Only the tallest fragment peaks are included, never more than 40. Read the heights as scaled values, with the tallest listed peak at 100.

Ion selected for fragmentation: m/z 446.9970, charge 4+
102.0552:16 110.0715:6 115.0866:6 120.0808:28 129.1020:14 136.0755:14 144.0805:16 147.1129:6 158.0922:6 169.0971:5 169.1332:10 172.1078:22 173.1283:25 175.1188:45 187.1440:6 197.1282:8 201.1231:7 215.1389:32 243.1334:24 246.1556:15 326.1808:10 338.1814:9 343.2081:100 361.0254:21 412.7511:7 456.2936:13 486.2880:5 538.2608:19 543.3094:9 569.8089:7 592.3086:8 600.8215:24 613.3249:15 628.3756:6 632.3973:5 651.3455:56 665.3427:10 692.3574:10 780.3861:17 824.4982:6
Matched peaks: 175.1188 (y1); 246.1556 (y2); 343.2081 (y3); 172.1078 (y3^2); 456.2936 (y4); 215.1389 (b2); 628.3756 (b5); 824.4982 (b7); 412.7511 (b7^2); 486.2880 (b8^2); 543.3094 (b9^2); 600.8215 (b10^2); 665.3427 (b11^2); 158.0922 (y1-NH3); 326.1808 (y3-NH3); 197.1282 (b2-H2O); 592.3086 (b10-NH3^2); 187.1440 (a2); 169.0971 (internal-PA); 243.1334 (internal-EL); 102.0552 (E immonium); 120.0808 (F immonium)
Peptide matches:
1. TLRKEPVFNDELPAR (99%)
Molecular formula: C79H129N23O24 | Precursor mass error: +0.5 ppm | Matched intensity: 61% | Backbone bonds with an ion: 10 of 14 | Neutral mass: 1783.959 Da | Order not shown by the fragments: T1-L2, R3-E5, P6-V7

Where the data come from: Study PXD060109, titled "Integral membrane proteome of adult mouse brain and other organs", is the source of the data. The analysed material came from Mus musculus. Conditions of this sample: genotype: wild type; material: lung; extract: integral membrane fraction (carbonate-extracted); time: adult. The protein sample was treated with trypsin for digestion.